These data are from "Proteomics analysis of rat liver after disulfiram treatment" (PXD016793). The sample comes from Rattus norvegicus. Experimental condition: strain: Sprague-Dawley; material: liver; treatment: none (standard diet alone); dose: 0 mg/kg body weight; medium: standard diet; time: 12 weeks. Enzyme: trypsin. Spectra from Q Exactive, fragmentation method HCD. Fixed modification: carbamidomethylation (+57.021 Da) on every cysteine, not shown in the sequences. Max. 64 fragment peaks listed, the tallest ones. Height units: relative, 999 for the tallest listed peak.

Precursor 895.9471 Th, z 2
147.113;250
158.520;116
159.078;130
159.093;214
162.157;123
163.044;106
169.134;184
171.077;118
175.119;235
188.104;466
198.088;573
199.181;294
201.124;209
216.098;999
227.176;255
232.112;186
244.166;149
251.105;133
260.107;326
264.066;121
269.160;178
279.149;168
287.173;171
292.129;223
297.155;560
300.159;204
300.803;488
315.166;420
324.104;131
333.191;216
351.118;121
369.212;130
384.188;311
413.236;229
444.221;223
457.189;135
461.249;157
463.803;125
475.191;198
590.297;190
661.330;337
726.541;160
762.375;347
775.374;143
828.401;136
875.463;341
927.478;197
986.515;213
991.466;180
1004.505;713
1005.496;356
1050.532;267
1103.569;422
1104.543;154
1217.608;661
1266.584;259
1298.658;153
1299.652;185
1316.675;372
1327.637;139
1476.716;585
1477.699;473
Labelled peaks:
147.113 y1 +K
333.191 y2 +W
461.249 y3 +Q
590.297 y4 +E
661.330 y5 +A
762.375 y6 +T
875.463 y7 +L
1004.505 y8 +E
1103.569 y9 +V
1217.608 y10 +N
1316.675 y11 +V
1476.716 y12 +C
216.098 b2 +NT
315.166 b3 +V
475.191 b4 +C
444.221 y3-NH3
1298.658 y11-H2O
1299.652 y11-NH3
198.088 b2-H2O
297.155 b3-H2O
457.189 b4-H2O
188.104 a2
287.173 a3
201.124 int(TV)
232.112 int(VC-CO)
260.107 int(VC)
159.093 Imm-W
Top hit: NTVCVNVELTAEQWK
Confidence in the match: probable
PTMs: only the fixed ones
Calculated monoisotopic mass: 1789.8669 Da
Mass error: +7.1 ppm
Matched intensity: 58%
Backbone bonds with an ion: 13 of 14
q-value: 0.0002
Protein match: Kinesin-1 heavy chain (Kif5b, Q2PQA9)
Position in protein: 327-341
Precursor neutral mass: 1789.880 Da
Order taken from the database: N1-T2